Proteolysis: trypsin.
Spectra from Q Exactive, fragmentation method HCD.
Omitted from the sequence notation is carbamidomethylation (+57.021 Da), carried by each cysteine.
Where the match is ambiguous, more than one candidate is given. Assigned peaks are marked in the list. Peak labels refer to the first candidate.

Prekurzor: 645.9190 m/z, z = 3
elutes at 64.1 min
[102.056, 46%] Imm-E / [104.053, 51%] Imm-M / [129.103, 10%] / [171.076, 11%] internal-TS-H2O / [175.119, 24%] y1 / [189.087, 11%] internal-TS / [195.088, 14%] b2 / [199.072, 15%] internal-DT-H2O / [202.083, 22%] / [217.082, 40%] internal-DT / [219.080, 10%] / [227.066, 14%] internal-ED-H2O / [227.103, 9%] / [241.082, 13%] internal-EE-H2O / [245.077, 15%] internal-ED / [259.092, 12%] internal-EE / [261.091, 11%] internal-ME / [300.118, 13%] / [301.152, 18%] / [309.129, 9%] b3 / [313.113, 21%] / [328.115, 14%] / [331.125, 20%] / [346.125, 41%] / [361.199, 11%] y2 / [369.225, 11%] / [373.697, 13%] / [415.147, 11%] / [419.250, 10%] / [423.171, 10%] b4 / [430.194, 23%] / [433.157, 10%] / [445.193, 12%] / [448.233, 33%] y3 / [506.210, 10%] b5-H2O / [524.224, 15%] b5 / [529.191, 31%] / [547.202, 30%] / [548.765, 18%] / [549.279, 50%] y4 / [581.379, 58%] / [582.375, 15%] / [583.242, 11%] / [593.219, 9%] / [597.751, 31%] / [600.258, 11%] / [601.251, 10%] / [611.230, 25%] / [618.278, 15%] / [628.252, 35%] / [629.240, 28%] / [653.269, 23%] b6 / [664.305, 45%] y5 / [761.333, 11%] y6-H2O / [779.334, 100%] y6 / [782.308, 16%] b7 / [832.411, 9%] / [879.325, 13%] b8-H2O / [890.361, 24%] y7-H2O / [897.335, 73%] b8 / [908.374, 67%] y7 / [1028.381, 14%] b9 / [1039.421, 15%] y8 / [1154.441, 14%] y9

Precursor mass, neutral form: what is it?
The m/z less the proton mass (1.00728), all multiplied by 3, is 1934.735 Da.

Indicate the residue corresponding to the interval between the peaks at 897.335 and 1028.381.
Subtraction gives 131.046, which matches the residue mass of methionine (M) (131.040).

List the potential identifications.
GHNNTEEDMEDDTSWR
Conf.: 99%
Other candidates: none

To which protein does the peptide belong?
Ubiquitin carboxyl-terminal hydrolase 7 (USP7, Q6U7I1, Gallus gallus), residues 51 to 66 (shared; other genes: 2).

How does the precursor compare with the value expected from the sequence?
Calculation gives m/z 645.9185, hence an error of +0.8 ppm.

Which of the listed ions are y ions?
y1, y2, y3, y4, y5, y6, y7, y8 and y9.